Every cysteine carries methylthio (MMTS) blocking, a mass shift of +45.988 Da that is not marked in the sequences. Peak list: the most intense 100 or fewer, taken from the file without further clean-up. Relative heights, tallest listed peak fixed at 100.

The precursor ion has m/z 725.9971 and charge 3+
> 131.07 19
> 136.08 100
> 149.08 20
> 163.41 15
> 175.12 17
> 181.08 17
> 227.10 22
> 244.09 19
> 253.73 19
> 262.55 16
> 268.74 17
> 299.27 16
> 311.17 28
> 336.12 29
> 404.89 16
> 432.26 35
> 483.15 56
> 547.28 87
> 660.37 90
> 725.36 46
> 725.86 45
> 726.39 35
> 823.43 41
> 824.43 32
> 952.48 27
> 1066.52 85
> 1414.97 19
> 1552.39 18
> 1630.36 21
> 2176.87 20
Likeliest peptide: DGYM[+15.9949]ISSGSPVNEYIDSAVR (very likely)
Elemental formula: C92H142N24O35S | Calculated monoisotopic mass: 2174.9790 Da | Precursor mass error: -4.4 ppm | Intensity explained: 63% | Bonds covered: 9 of 19 | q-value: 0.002 | Neutral mass: 2174.969 Da | Stretches of unproven order: D1-Y3, I5-V11, S17-V19
Interpreted peaks: 136.08 is immonium Y | 660.37 is y6 | 547.28 is y5 | 1066.52 is y9 | 483.15 is b4 | 823.43 is y7 | 432.26 is y4 | 824.43 is y7 M+1 | 336.12 is b3 | 311.17 is int PVN | 952.48 is y8 | 244.09 is int NE | 175.12 is y1

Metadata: Sample origin: Marchantia polymorpha. Proteins were proteolysed with trypsin. Spectra from Orbitrap Exploris 480, fragmentation method HCD.